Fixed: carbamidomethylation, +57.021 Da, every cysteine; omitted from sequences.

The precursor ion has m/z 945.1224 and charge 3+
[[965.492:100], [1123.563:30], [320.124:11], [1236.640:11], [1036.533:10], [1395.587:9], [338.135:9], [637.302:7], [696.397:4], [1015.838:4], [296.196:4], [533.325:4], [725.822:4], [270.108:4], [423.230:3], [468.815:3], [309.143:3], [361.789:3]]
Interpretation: SSYLWSNGETSNSAIISAPGDYSVTVK
Probability correct: 90%
Error: -0.0 ppm
Share of listed intensity explained: 89%
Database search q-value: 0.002
Protein match: T9SS type B sorting domain-containing protein (Fjoh_4934, A5FA40)
Species: Flavobacterium johnsoniae
Measured neutral mass: 2832.345 Da
Peptide ends: one end was not made by the enzyme
Order not fixed by the main ion series: S1-Y3, L4-W5, S6-I15, P19-D21, S23-K27
Marked peaks:
533.325 → y5
696.397 → y6
965.492 → y9
1036.533 → y10
1123.563 → y11
1236.640 → y12
338.135 → b3
637.302 → b5
320.124 → b3-H2O
1395.587 → b13-H2O
270.108 → internal PGD

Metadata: The sample under study is from Flavobacterium johnsoniae. Sample conditions: strain: CJ1827 (streptomycin-resistant derivative of ATCC 17061); material: cell lysate; medium: Casitone Yeast Extract (CYE); extract: anti-GFP co-immunoprecipitation after DSSO cross-linking. Digestion enzyme: trypsin. MS instrument: Q Exactive Plus. The peak lists were processed by MaxQuant, which moves fragments of known charge to their 1+ m/z.